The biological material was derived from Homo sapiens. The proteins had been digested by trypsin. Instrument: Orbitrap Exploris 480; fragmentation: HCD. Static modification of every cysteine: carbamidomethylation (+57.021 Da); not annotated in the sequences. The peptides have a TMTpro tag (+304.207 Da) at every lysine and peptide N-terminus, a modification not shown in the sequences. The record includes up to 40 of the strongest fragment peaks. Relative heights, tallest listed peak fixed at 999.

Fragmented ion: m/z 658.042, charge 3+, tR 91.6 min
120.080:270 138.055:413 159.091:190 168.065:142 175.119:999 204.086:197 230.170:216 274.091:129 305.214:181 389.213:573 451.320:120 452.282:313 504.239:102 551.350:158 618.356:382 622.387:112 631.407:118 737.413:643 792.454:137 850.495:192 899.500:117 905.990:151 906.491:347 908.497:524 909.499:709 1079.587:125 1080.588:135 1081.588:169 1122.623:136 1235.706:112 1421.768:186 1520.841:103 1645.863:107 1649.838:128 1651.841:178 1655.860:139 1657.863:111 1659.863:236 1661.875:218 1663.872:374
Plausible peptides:
#1 FVADLWKDVDR, almost certain
Chemical formula: C79[13C]14H144N18[15N]4O24
Monoisotopic mass: 1971.1075 Da
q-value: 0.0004
Protein's organism: Homo sapiens
Measured neutral mass: 1971.104 Da
Annotated peaks:
175.119,y1 +R
389.213,y3 +VD
504.239,y4 +D
1122.623,y6 +WK
1235.706,y7 +L
618.356,y7++
1421.768,y9 +AD
1520.841,y10 +V
452.282,b1 +F
551.350,b2 +V
622.387,b3 +A
737.413,b4 +D
850.495,b5 +L
792.454,b8++ +WKD
899.500,b10++ +VD
120.080,immonium F
159.091,immonium W
305.214,intact tag